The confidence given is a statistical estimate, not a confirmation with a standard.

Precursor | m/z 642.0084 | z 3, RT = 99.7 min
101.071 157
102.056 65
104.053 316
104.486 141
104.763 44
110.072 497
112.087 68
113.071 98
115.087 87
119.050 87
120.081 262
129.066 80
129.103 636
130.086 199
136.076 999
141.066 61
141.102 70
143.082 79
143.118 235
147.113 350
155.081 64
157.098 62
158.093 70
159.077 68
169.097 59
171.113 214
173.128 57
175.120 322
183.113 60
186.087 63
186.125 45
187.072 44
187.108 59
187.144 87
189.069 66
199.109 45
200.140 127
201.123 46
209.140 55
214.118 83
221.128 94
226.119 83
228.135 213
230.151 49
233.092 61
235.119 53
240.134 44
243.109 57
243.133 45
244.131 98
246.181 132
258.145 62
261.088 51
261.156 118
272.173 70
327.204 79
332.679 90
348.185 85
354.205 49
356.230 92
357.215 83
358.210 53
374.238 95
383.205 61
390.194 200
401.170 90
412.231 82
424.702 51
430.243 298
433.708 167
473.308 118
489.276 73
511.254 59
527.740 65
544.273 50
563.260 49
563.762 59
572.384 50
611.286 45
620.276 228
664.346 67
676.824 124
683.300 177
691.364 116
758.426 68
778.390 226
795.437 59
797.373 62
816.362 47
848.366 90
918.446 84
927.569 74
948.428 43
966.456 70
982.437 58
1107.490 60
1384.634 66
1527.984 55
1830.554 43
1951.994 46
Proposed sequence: RSVSPHDSMGANLVVQVK (secure, 99%)
Modifications: none
Elemental formula: C81H138N26O26S
Theoretical neutral mass: 1922.9996 Da
Precursor mass error: +1.9 ppm
Intensity explained: 40%
Organism: Bordetella bronchiseptica
Precursor neutral mass: 1923.003 Da
Residues the ladder does not order: R1-S4, P5-H6
Peaks accounted for: 147.113 y1+, 246.181 y2+, 374.238 y3+, 473.308 y4+, 572.384 y5+, 927.569 y9+, 430.243 b4+, 664.346 b6+, 332.679 b6++, 390.194 b7++, 433.708 b8++, 527.740 b10++, 563.260 b11++, 620.276 b12++, 676.824 b13++, 129.103 y1-H2O+, 130.086 y1-NH3+, 356.230 y3-H2O+, 357.215 y3-NH3+, 412.231 b4-H2O+, 424.702 b8-H2O++, 1107.490 b11-H2O+, 611.286 b12-H2O++, 243.109 int(GAN), 327.204 int(NLV), 101.071 immonium Q, 104.053 immonium M, 110.072 immonium H, 112.087 immonium R-NH3, 563.762 b11++ isotope

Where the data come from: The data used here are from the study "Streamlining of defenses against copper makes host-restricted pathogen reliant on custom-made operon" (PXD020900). The sample was sourced from Bordetella bronchiseptica. Sample conditions: material: cells; medium: Stainer-Scholte medium. Cleavage enzyme: trypsin. The peptides were measured on Q Exactive.